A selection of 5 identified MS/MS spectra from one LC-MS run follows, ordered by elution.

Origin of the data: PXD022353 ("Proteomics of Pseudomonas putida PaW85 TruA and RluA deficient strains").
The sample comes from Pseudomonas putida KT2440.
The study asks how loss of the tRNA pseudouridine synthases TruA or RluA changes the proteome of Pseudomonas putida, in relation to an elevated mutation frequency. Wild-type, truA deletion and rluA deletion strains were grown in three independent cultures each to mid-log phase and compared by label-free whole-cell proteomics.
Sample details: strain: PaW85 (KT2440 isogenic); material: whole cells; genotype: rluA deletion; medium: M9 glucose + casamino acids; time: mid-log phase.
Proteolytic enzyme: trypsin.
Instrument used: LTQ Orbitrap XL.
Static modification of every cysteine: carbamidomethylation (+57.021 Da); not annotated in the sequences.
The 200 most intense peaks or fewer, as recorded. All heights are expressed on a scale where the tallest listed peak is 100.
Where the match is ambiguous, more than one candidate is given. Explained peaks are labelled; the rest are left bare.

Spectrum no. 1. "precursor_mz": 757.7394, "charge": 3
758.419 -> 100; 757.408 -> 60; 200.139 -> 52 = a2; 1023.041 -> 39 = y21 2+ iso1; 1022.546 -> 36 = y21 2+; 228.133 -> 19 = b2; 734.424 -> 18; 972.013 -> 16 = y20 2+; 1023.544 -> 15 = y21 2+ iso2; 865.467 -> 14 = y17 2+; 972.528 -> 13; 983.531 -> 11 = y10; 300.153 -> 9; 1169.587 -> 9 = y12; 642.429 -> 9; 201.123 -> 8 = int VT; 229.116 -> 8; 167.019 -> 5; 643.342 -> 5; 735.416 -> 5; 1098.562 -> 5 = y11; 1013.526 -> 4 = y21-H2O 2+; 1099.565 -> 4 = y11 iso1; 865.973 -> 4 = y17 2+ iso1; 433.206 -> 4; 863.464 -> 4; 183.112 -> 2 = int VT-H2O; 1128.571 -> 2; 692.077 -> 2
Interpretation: NLTGGVATLFKAN(deam)GVTSIQGHGK - 90%
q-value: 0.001
Neutral mass: 2270.196 Da

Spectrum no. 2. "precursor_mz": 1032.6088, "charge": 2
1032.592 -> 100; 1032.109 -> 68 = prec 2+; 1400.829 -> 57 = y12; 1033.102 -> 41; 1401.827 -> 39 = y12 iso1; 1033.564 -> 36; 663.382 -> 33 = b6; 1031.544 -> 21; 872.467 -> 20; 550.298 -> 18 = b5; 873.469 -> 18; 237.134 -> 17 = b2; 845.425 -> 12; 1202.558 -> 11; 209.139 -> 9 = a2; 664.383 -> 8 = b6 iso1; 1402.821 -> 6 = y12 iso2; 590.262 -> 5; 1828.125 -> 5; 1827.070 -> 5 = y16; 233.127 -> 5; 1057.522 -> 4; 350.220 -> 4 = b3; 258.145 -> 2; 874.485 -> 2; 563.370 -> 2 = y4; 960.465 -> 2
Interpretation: HVIEALPLGVIKDDKFIR at M+1 - 90%
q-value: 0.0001
Neutral mass: 2063.203 Da (M+1 peak)

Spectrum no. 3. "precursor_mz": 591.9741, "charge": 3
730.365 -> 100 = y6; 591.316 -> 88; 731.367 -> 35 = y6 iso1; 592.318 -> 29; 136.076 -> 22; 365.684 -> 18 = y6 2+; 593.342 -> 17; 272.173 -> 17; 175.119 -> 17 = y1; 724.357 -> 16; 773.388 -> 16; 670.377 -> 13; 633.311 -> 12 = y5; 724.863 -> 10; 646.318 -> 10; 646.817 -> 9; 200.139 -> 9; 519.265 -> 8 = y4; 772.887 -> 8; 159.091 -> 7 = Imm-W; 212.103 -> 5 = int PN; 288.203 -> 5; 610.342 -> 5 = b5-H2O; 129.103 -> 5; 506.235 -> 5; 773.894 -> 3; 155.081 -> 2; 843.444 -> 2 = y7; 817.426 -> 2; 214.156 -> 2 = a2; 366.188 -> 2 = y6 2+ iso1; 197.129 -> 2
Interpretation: QIWTVSSQLPNWSAR at M+1 - 90%
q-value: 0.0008
Neutral mass: 1772.900 Da (M+1 peak)

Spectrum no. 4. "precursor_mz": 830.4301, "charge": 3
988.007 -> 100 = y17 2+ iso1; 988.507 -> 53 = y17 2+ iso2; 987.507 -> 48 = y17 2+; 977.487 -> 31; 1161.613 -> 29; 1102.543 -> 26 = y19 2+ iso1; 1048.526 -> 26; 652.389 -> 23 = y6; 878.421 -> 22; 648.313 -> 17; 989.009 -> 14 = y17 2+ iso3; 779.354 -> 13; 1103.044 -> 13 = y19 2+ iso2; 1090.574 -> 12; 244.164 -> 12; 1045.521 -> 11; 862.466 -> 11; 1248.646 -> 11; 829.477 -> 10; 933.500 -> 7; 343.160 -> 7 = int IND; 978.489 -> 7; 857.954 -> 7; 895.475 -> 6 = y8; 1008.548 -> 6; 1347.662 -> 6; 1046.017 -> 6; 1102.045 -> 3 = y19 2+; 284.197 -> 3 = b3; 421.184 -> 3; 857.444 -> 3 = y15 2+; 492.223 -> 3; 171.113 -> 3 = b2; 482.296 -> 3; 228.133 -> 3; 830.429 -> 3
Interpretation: GLINDPYLDDSFKIQDGLHIGR at M+3 - 90%
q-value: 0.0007
Neutral mass: 2488.268 Da (M+3 peak)

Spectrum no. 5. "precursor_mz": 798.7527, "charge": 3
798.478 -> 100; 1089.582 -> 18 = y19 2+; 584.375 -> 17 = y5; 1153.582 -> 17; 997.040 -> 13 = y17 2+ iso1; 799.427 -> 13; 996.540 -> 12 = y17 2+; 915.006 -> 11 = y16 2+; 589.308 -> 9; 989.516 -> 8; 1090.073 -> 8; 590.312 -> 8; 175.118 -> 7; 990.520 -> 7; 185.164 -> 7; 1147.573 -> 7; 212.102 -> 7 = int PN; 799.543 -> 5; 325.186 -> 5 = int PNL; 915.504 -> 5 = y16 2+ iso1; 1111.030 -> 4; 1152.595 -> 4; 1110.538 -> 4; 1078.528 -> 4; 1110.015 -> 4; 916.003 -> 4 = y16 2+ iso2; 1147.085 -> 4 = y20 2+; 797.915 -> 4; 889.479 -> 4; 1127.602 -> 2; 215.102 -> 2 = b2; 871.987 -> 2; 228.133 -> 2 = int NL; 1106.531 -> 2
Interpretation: VDGEYSGEVFREDLLVPNLLK at M+2 - 90%
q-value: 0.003
Neutral mass: 2393.236 Da (M+2 peak)